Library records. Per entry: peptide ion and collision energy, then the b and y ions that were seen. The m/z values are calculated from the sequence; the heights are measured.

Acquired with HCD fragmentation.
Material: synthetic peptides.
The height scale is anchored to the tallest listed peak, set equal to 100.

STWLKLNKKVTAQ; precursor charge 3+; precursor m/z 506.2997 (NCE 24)
147.076: 31 <y1>
189.087: 50 <b2>
218.114: 4 <y2>
319.161: 2 <y3>
337.713: 1 <y6++>
365.218: 1 <b6++>
375.166: 3 <b3>
394.735: 1 <y7++>
418.230: 1 <y4>
422.240: 1 <b7++>
451.277: 3 <y8++>
486.287: 1 <b8++>
488.250: 1 <b4>
515.324: 12 <y9++>
546.325: 3 <y5>
550.335: 1 <b9++>
571.866: 28 <y10++>
599.869: 2 <b10++>
616.345: 1 <b5>
650.393: 2 <b11++>
664.906: 100 <y11++>
674.420: 1 <y6>
685.911: 22 <b12++>
715.430: 4 <y12++>
729.429: 1 <b6>
788.462: 1 <y7>
843.472: 1 <b7>
901.547: 1 <y8>
1029.641: 1 <y9>

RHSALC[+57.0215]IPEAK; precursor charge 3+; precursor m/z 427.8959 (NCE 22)
147.113: 3 <y1>
147.587: 1 <b2++>
191.103: 4 <b3++>
218.150: 22 <y2>
222.626: 10 <y4++>
226.622: 19 <b4++>
279.168: 3 <y5++>
283.164: 19 <b5++>
294.167: 4 <b2>
347.193: 2 <y3>
359.184: 10 <y6++>
363.179: 64 <b6++>
381.199: 3 <b3>
415.726: 10 <y7++>
419.721: 17 <b7++>
444.245: 100 <y4>
452.236: 39 <b4>
468.248: 2 <b8++>
494.760: 1 <y9++>
532.769: 8 <b9++>
557.329: 26 <y5>
565.320: 22 <b5>
568.287: 1 <b10++>
717.360: 38 <y6>
725.351: 27 <b6>
830.444: 9 <y7>
838.435: 10 <b7>
901.481: 1 <y8>
988.513: 1 <y9>

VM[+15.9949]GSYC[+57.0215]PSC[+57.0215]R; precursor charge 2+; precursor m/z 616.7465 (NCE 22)
175.119: 2 <y1>
247.111: 41 <b2>
304.133: 7 <b3>
335.150: 2 <y2>
391.165: 11 <b4>
422.182: 2 <y3>
493.695: 2 <y8++>
519.234: 48 <y4>
554.228: 7 <b5>
567.212: 44 <y9++>
679.265: 26 <y5>
714.259: 15 <b6>
811.311: 1 <b7>
842.328: 20 <y6>
929.360: 8 <y7>
986.382: 100 <y8>
1058.374: 2 <b9>
1133.417: 2 <y9>

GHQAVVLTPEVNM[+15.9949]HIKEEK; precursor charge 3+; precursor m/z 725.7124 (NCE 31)
147.113: 23 <y1>
195.088: 100 <b2>
203.103: 4 <y3++>
276.155: 16 <y2>
323.146: 44 <b3>
394.183: 28 <b4>
405.198: 6 <y3>
493.252: 28 <b5>
533.293: 10 <y4>
572.295: 5 <y9++>
592.320: 29 <b6>
685.343: 34 <y11++>
705.404: 14 <b7>
735.867: 6 <y12++>
783.436: 6 <y6>
806.452: 15 <b8>
841.943: 5 <y14++>
1032.547: 6 <b10>
1044.514: 5 <y8>
1369.678: 17 <y11>
1470.726: 4 <y12>

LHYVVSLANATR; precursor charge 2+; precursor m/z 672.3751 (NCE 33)
175.119: 6 <y1>
251.150: 100 <b2>
276.167: 1 <y2>
347.204: 1 <y3>
414.214: 50 <b3>
461.247: 3 <y4>
499.277: 2 <b9++>
513.282: 7 <b4>
532.284: 6 <y5>
547.304: 1 <y10++>
612.350: 2 <b5>
615.833: 13 <y11++>
645.368: 5 <y6>
699.382: 1 <b6>
732.400: 21 <y7>
812.466: 1 <b7>
831.468: 28 <y8>
883.504: 1 <b8>
930.537: 34 <y9>
1093.600: 60 <y10>
1230.659: 1 <y11>

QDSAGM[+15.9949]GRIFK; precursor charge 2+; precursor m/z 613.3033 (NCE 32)
147.113: 99 <y1>
244.093: 92 <b2>
294.181: 72 <y2>
331.125: 37 <b3>
384.215: 6 <y6++>
402.162: 11 <b4>
407.265: 13 <y3>
412.726: 27 <y7++>
448.245: 21 <y8++>
466.716: 5 <b9++>
491.761: 86 <y9++>
540.251: 41 <b10++>
549.274: 23 <y10++>
563.366: 4 <y4>
620.388: 82 <y5>
767.423: 25 <y6>
819.341: 10 <b8>
824.445: 100 <y7>
895.482: 42 <y8>
932.425: 12 <b9>
982.514: 77 <y9>
1079.494: 16 <b10>
1097.541: 27 <y10>

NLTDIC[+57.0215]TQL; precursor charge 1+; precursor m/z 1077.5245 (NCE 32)
228.134: 57 <b2>
260.160: 18 <y2>
329.182: 16 <b3>
361.208: 9 <y3>
444.209: 100 <b4>
521.239: 17 <y4>
557.293: 32 <b5>
634.323: 2 <y5>
717.324: 9 <b6>
818.371: 4 <b7>
946.430: 3 <b8>